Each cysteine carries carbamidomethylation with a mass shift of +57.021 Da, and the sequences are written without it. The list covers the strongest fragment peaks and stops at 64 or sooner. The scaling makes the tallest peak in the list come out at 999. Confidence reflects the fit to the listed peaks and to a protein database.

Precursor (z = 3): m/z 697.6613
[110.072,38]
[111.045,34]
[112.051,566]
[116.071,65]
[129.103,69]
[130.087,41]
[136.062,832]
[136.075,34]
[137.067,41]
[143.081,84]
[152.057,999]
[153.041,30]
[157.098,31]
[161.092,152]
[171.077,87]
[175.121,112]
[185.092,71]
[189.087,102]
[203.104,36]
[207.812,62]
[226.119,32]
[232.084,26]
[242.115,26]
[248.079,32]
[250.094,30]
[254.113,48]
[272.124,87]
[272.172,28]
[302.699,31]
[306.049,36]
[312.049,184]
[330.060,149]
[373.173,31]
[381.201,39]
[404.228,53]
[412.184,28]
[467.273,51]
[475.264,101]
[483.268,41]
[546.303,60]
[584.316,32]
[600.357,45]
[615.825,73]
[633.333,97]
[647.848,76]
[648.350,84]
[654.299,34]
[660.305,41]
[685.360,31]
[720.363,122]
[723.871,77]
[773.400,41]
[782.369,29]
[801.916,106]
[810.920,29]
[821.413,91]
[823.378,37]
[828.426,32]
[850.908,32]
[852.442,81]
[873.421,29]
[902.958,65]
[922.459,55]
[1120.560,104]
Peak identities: {"175.121": "y1+", "404.228": "y4+", "475.264": "y5+", "546.303": "y6+", "633.333": "y7+", "720.363": "y8+", "821.413": "y9+", "922.459": "y10+", "1120.560": "y12+", "850.908": "y17++", "189.087": "b2+", "723.871": "y15-H3PO4++", "773.400": "y16-H3PO4++", "801.916": "y17-H3PO4++", "852.442": "y18-H3PO4++", "902.958": "y19-H3PO4++", "171.077": "b2-H2O+", "272.124": "b3-H2O+", "373.173": "b4-H2O+", "161.092": "a2+"}
Likeliest peptide: TSTTGVSRT(+79.97)PTTTSSAASAAR [medium, 65%]; or TSTTGVS(+79.97)RTPTTTSSAASAAR [very low, 30%]
The fragments leave the site open.
From protein: ELK domain-containing protein (NCU04826, Q7S6K9)
Residues: 233-253

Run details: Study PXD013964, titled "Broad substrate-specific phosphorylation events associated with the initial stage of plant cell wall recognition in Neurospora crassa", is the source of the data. The sample was taken from Neurospora crassa. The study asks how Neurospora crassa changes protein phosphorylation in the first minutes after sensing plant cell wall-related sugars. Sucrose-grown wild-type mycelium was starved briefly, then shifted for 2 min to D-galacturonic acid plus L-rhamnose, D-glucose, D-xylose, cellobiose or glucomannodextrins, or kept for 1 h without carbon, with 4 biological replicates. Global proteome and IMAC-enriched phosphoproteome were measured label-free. Experimental condition: strain: FGSC 2489; genotype: wild type; medium: Vogel's salts, pre-grown on 2% sucrose; treatment: D-xylose; dose: 2 mM; time: 2 minute; extract: IMAC phosphopeptide enrichment. The peptides come from proteins digested with trypsin. For these measurements the instrument was Q Exactive.